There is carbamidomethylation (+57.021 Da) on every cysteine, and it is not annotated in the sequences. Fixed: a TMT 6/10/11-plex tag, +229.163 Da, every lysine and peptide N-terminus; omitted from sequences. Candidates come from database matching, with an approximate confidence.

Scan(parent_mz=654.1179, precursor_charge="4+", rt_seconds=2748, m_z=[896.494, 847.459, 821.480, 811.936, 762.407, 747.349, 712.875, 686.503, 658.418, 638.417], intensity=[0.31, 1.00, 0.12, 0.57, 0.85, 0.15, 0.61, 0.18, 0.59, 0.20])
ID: VKPPEGY(+79.97)DVVAVYPNAK
How sure: 0.90
Mods: phosphorylation on Y7 | Explained intensity: 86% | Bond coverage: 7 of 16 | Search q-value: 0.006 | Precursor neutral mass: 2612.442 Da
Peak identities:
m/z 847.459: b11 2+
m/z 762.407: b9 2+
m/z 712.875: b8 2+
m/z 658.418: y4
m/z 811.936: b10 2+
m/z 686.503: b2
m/z 821.480: y5

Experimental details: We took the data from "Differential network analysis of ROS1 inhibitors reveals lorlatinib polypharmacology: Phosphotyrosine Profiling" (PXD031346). Sample from Homo sapiens. The study compares four ROS1 tyrosine kinase inhibitors in a ROS1-fusion-positive lung cancer cell line to explain why lorlatinib is more potent in cells. Cells were treated for 3 h with 100 nM of each inhibitor or DMSO, and phosphotyrosine peptides from all conditions were multiplexed with TMT 11-plex labels for quantitative phosphoproteomics and differential network analysis. Sample conditions: strain: CUTO28; material: cells; health: ROS1-fusion-positive lung cancer; extract: phosphotyrosine peptides (immunoaffinity and IMAC enrichment); multiplexed conditions: four ROS1 inhibitors (including lorlatinib) and vehicle (DMSO), plus DMSO calibrator channel. Proteins were digested with trypsin. Spectra from Q Exactive.